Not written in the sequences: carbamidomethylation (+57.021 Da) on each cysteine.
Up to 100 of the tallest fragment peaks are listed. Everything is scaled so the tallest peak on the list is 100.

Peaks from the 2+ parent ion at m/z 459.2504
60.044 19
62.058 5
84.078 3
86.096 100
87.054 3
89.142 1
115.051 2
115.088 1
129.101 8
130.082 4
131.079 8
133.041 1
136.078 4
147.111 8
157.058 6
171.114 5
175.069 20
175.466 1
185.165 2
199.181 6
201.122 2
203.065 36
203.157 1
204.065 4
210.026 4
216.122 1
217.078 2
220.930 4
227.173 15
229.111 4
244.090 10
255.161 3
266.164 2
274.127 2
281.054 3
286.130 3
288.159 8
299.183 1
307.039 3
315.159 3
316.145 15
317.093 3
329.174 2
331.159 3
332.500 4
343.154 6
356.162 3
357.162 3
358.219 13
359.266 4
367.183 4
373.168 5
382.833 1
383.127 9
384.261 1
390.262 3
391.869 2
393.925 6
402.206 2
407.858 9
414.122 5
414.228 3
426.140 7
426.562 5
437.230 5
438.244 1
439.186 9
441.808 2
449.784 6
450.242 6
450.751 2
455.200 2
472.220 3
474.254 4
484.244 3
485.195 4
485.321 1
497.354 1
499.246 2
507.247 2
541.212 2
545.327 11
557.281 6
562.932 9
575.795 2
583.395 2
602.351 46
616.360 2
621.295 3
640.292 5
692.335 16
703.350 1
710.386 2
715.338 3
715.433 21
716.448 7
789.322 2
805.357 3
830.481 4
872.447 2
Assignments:
60.044  a1
86.096  imm. L/I
87.054  internal GG-CO
115.051  internal GG
129.101  y1-H2O
147.111  y1
171.114  internal IG
175.069  a2
203.065  b2
244.090  internal GGE
288.159  a3
316.145  b3
358.219  y7 2+
359.266  y3
373.168  b4
450.242  prec-H2O 2+
541.212  b6-H2O
545.327  y5
602.351  y6
640.292  b7-H2O
715.433  y7
Plausible peptides:
- SDIGGEVLK [strong, 95%]
Modified residues: none; Calculated mass: 916.4866 Da; Explained intensity: 54%; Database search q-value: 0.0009; Protein match: Lipoyl-binding domain-containing protein (L484_012276, W9QJ96); Location: 251-259; Measured neutral mass: 916.486 Da; Order not shown by the fragments: S1-D2, G5-E6, V7-L8

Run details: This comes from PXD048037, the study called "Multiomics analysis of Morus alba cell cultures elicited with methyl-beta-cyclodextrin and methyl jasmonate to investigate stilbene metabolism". This sample is of Morus alba origin. Recorded for this sample: material: suspension culture cells; extract: total protein, phenol extraction, tryptic digest; treatment: control (unelicited); time: 72 h. The peptides result from digestion with trypsin. Setup: 6550 iFunnel Q-TOF LC/MS, CID.